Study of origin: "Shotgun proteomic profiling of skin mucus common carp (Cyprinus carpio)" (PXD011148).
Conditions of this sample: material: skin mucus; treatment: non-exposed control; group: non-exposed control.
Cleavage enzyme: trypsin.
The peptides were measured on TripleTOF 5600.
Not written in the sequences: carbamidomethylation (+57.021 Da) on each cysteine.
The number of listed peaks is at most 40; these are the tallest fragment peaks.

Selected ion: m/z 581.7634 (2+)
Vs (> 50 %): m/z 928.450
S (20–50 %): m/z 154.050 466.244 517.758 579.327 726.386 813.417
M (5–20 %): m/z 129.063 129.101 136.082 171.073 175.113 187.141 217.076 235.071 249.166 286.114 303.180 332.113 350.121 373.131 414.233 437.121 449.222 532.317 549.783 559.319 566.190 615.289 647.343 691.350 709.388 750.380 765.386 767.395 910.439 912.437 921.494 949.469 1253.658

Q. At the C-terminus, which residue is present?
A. Residue: arginine (R).

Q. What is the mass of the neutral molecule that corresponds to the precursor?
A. Neutral mass = 2 × (m/z − 1.00728) = 1161.512 Da.

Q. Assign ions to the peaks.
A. 303.180 (y2 +QR), 466.244 (y3 +Y), 579.327 (y4 +L), 726.386 (y5 +F), 813.417 (y6 +S), 928.450 (y7 +D), 235.071 (b2 +SM(+15.99)), 449.222 (y3-17), 910.439 (y7-18), 373.131 (b4-64), 566.190 (b5-18)

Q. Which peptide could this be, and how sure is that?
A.
1. SM(+15.99)DSFLYQR (confident, 99%)

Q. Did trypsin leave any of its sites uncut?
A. There are none.

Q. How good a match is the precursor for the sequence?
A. Using the theoretical m/z of 581.7635, one obtains an error of -0.2 ppm.